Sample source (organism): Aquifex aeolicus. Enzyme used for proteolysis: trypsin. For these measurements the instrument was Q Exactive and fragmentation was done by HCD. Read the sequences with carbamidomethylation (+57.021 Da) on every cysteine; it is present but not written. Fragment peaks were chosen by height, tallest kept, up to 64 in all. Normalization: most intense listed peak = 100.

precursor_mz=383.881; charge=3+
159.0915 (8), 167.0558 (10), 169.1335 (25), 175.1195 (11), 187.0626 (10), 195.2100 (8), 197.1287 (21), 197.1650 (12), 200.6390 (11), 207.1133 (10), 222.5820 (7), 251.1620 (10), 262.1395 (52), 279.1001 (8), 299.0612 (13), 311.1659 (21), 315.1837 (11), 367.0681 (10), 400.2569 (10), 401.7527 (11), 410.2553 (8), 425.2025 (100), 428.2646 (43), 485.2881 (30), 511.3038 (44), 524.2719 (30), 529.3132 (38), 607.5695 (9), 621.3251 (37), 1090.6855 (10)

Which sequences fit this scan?
KWLTPVYDK (0.99)

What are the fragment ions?
imm(W) (159.0915), PV-CO internal (169.1335), PV internal (197.1287), y2 (262.1395), YD internal (279.1001), y5²⁺ (311.1659), b2 (315.1837), b3-H2O (410.2553), y3 (425.2025), b3 (428.2646), b4-H2O (511.3038), y4 (524.2719), b4 (529.3132), y5 (621.3251)